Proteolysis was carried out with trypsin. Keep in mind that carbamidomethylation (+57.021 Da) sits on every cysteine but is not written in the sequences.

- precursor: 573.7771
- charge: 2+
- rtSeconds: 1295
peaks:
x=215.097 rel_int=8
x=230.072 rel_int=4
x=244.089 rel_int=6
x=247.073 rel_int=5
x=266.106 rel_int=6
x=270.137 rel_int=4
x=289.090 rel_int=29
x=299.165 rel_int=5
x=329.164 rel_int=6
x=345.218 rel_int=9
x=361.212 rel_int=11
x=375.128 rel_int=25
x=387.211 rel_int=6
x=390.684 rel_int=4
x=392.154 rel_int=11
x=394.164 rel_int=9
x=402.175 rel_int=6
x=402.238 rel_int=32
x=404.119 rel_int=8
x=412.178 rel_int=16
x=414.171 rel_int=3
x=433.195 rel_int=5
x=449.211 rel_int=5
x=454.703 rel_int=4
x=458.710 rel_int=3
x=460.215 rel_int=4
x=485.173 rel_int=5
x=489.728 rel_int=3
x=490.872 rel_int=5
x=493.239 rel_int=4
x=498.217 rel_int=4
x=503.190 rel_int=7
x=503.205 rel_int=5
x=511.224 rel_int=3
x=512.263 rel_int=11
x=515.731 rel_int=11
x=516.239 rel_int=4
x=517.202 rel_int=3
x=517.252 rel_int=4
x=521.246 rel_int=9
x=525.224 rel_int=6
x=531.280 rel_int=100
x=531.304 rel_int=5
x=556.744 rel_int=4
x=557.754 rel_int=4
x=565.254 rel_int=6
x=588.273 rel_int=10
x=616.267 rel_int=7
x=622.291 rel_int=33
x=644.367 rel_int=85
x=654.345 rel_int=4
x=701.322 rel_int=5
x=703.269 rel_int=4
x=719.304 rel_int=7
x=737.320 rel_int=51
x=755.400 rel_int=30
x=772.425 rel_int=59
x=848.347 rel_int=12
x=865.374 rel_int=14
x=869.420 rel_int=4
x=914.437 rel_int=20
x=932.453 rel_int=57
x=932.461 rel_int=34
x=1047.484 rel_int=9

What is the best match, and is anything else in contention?
VDCQIEGLGR (high, 99%)

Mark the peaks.
345.218 y(3) | 402.238 y(4) | 531.280 y(5) | 644.367 y(6) | 772.425 y(7) | 932.461 y(8) | 1047.484 y(9) | 215.097 b(2) | 375.128 b(3) | 503.190 b(4) | 616.267 b(5) | 755.400 y(7)-NH3 | 914.437 y(8)-H2O | 515.731 y(9)-NH3++ | 485.173 b(4)-H2O | 588.273 a(5) | 565.254 prec-NH3++ | 402.175 int. CQI | 404.119 int. DCQ | 517.202 int. DCQI